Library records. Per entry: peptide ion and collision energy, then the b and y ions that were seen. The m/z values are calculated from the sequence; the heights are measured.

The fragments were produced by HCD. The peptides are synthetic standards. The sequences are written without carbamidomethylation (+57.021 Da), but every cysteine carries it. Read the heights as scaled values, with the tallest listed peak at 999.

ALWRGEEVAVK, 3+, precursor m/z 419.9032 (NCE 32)
147.113	619	y1
185.128	150	b2
246.181	270	y2
317.218	140	y3
416.287	70	y4
444.251	70	y8++
527.309	20	b4
537.291	999	y9++
545.329	20	y5
593.833	190	y10++
713.373	40	b6
731.393	40	y7
842.416	50	b7
941.484	150	b8

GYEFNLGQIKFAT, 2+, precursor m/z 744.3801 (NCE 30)
120.066	220	y1
191.103	170	y2
221.092	999	b2
338.171	70	y3
350.135	609	b3
466.266	739	y4
496.282	10	y9++
497.203	70	b4
569.816	10	y10++
579.350	210	y5
611.246	60	b5
649.332	10	b11++
684.851	20	b12++
707.409	40	y6
724.330	180	b6
764.430	480	y7
781.352	20	b7
877.514	150	y8
909.410	50	b8
991.557	210	y9
1022.494	80	b9
1138.625	170	y10
1150.589	30	b10
1267.668	70	y11
1297.658	80	b11
1368.695	30	b12

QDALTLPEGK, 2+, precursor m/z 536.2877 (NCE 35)
147.113	80	y1
204.134	320	y2
244.093	130	b2
315.130	100	b3
333.177	60	y3
428.214	20	b4
430.230	999	y4
543.314	200	y5
644.361	290	y6
757.445	90	y7
828.483	90	y8
943.509	40	y9

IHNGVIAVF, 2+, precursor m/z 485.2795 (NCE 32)
166.086	959	y1
251.150	210	b2
261.145	20	b5++
265.155	210	y2
353.206	30	b7++
365.193	70	b3
422.215	160	b4
521.283	739	b5
634.367	649	b6
705.404	999	b7
804.473	140	b8

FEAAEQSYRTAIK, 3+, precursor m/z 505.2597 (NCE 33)
147.113	250	y1
260.197	90	y2
277.118	360	b2
331.234	20	y3
348.155	50	b3
419.193	10	b4
419.743	20	y7++
432.282	30	y4
483.772	90	y8++
548.293	210	y9++
583.812	290	y10++
588.383	30	y5
619.330	999	y11++
683.852	290	y12++
751.446	70	y6
838.478	200	y7
966.537	140	y8
1095.579	60	y9
1166.616	20	y10

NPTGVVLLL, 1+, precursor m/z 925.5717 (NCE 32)
212.103	270	b2
245.186	70	y2
313.151	100	b3
370.172	470	b4
469.241	999	b5
568.309	959	b6
681.393	569	b7
794.477	130	b8
811.529	30	y8